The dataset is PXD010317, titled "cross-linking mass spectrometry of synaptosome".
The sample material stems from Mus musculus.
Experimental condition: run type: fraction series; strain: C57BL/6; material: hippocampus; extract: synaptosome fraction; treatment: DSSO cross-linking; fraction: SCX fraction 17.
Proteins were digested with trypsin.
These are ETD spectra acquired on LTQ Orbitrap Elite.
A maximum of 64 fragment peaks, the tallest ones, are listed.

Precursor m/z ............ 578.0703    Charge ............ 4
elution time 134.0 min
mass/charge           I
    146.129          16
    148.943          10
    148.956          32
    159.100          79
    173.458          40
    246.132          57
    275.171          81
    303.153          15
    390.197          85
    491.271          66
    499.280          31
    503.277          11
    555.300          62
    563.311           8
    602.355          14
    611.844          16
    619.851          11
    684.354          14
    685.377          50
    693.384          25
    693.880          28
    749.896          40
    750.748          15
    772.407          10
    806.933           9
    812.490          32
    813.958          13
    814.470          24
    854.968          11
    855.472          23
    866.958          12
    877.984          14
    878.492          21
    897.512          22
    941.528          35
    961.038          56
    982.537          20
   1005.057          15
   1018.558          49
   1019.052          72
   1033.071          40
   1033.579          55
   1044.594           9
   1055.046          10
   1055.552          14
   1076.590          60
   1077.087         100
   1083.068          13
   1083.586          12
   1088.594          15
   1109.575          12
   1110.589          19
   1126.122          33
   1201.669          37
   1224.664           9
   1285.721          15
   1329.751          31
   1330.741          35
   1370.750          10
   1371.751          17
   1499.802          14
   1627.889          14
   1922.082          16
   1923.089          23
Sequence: KEDLVLPEFLQLPSQRPGSR (0.99)
Mods: none | Molecular formula: C103H169N29O31 | Calculated monoisotopic mass: 2308.2539 Da | Precursor mass error: -0.8 ppm | Matched intensity: 76% | Source protein: Regulator of G-protein signaling 14 (Rgs14, P97492) | Precursor neutral mass: 2308.252 Da | Order taken from the database: L6-P7, L12-S14, R16-P17
Ion assignments:
c1: 146.13
z1: 159.10
z2: 246.13
c2: 275.17
z3: 303.15
c3: 390.20
z9²⁺: 491.27
c4: 503.28
z10²⁺: 555.30
c5: 602.36
z11²⁺: 611.84
z6: 684.35
z12²⁺: 685.38
z13²⁺: 749.90
z7+H: 772.41
c7: 812.49
c14²⁺: 813.96
z15²⁺: 854.97
z15²⁺ isotope: 855.47
c15²⁺: 877.98
c15²⁺ isotope: 878.49
c8: 941.53
z17²⁺: 961.04
z9+H: 982.54
z18²⁺: 1018.56
z18²⁺ isotope: 1019.05
c18²⁺: 1033.07
c18²⁺ isotope: 1033.58
c19²⁺: 1076.59
c19²⁺ isotope: 1077.09
z19²⁺: 1083.07
c9: 1088.59
z10: 1109.58
c10: 1201.67
c11: 1329.75
z12+H: 1370.75
z12+H isotope: 1371.75
z13+H: 1499.80
z17+H: 1922.08
z17+H isotope: 1923.09